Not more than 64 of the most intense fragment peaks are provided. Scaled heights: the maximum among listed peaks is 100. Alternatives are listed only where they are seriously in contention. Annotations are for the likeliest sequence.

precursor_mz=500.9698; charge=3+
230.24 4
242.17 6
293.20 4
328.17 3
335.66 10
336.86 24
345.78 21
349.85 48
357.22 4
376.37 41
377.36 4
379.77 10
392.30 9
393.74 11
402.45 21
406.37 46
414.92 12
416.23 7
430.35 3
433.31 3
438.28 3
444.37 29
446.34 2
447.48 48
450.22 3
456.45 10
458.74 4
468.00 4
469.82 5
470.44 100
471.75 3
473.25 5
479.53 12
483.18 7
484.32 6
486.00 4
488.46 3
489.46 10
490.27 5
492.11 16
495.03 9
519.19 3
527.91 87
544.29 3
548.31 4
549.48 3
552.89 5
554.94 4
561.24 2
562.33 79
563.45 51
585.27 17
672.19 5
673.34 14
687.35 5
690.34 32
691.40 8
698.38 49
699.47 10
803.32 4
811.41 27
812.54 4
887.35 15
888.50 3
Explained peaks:
* 376.37 = y1
* 562.33 = y3
* 690.34 = y4
* 345.78 = y4^2
* 402.45 = y5^2
* 458.74 = y6^2
* 438.28 = b2
* 585.27 = b3
* 698.38 = b4
* 349.85 = b4^2
* 811.41 = b5
* 406.37 = b5^2
* 470.44 = b6^2
* 527.91 = b7^2
* 544.29 = y3-18
* 673.34 = y4-17
* 336.86 = y4-18^2
* 495.03 = prec-18^3
* 377.36 = y1 iso1
* 691.40 = y4 iso1
* 699.47 = b4 iso1
* 812.54 = b5 iso1
First choice: [+229.1629]-HAFILQDAK[+229.1629] (prob. 99%)
Modified residues: a TMT 6/10/11-plex tag on the N-terminus and a TMT 6/10/11-plex tag on K9; Molecular formula: C64[13C]8H115N15[15N]2O17; Theoretical neutral mass: 1499.8866 Da; Backbone bonds with an ion: 7 of 8; Residues whose order the peaks leave open: H1-A2

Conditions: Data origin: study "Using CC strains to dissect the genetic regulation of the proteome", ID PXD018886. The sample analysed here came from Mus musculus. Recorded for this sample: material: liver; strain: Collaborative Cross inbred strains (mixed); mixed: 10 Collaborative Cross mice of both sexes plus pooled reference channel. Digested with trypsin. Precursors were fragmented using CID; instrument: Orbitrap Fusion Lumos. MS2 resolution: low (0.5 m/z tolerance).